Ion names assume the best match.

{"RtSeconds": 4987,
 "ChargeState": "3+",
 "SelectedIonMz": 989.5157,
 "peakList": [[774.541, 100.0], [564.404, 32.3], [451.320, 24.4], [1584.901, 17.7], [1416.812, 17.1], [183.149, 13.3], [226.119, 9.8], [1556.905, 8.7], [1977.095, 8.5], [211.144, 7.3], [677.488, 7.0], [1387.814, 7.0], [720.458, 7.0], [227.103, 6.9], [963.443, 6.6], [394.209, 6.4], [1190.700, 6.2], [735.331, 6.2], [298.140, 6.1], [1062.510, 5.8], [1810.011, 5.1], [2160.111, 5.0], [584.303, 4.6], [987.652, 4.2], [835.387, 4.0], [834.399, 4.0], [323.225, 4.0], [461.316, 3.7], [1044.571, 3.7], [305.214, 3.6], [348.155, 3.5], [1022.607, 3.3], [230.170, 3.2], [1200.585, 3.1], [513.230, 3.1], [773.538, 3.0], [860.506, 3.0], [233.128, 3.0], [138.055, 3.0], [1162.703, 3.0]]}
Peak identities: {"451.320": "y1 +K[+304.2071]", "564.404": "y2 +L", "677.488": "y3 +I", "774.541": "y4 +P", "987.652": "y7 +GGV", "835.387": "b8", "963.443": "b9 +Q", "1062.510": "b10 +V", "183.149": "internal-PI-CO", "211.144": "internal-PI", "227.103": "internal-EP", "298.140": "internal-PEA", "348.155": "internal-PYS", "513.230": "internal-PEATGG", "305.214": "tag ion"}
Best candidate: VEPYSSTAQVQFDEPEATGGVPILK[+304.2071]
Confidence: high
Elemental formula: C127[13C]7H209N29[15N]2O44
Calculated monoisotopic mass: 2965.5245 Da
Share of listed intensity explained: 60%
Bonds covered: 8 of 24
Protein's organism: Rattus norvegicus
Order not fixed by the main ion series: V1-A8, Q11-T18, G19-V21

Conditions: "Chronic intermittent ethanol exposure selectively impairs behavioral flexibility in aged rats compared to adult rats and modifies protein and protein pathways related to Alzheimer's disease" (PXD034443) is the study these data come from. The material is from Rattus norvegicus. The sample: material: hippocampus; time: young adult (8 weeks old at start); tmt mix: ethanol gavage and water gavage rats; fraction: 16. The protease used was trypsin. The instrument used was Q Exactive HF.